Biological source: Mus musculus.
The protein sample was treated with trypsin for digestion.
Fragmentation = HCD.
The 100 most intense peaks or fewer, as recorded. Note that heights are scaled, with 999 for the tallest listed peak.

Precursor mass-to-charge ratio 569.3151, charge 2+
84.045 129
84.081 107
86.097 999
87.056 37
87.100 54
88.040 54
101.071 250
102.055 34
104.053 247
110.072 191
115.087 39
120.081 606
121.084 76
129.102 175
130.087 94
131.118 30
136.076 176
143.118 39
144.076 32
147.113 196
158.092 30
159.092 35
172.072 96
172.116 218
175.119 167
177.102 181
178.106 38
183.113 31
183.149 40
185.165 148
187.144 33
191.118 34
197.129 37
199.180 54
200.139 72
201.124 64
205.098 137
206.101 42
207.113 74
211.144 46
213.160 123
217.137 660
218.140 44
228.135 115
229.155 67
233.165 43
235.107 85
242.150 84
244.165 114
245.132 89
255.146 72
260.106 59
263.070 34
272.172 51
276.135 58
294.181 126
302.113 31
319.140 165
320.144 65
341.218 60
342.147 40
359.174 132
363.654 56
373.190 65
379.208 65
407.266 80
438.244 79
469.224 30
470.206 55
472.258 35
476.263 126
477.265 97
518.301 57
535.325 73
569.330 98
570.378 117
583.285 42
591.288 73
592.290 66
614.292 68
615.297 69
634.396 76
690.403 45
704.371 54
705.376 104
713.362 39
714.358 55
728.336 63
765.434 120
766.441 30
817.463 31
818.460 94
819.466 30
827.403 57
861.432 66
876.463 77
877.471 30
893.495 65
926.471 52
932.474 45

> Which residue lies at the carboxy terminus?
Lysine (K).

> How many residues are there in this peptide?
Residues: 9.

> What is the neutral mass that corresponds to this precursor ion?
Take the m/z, subtract 1.00728, multiply what remains by 2, and you get 1136.616 Da.

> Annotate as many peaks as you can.
84.045 is imm. Q-NH3, 84.081 is imm. K-NH3, 86.097 is imm. L/I, 87.100 is imm. L/I+i, 101.071 is imm. Q, 104.053 is imm. M, 120.081 is imm. F, 121.084 is imm. F+i, 129.102 is y_1-H2O, 130.087 is y_1-NH3, 147.113 is y_1, 217.137 is a_2, 218.140 is a_2+i, 245.132 is b_2, 294.181 is y_2, 341.218 is internal VQL, 359.174 is internal QMV, 373.190 is b_3, 407.266 is y_3, 472.258 is internal LQMV, 518.301 is y_4-NH3, 535.325 is y_4, 634.396 is y_5, 765.434 is y_6, 766.441 is y_6+i, 876.463 is y_7-NH3, 877.471 is y_7-NH3+i, 893.495 is y_7

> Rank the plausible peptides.
MLQMVQLFK - very strong, 99%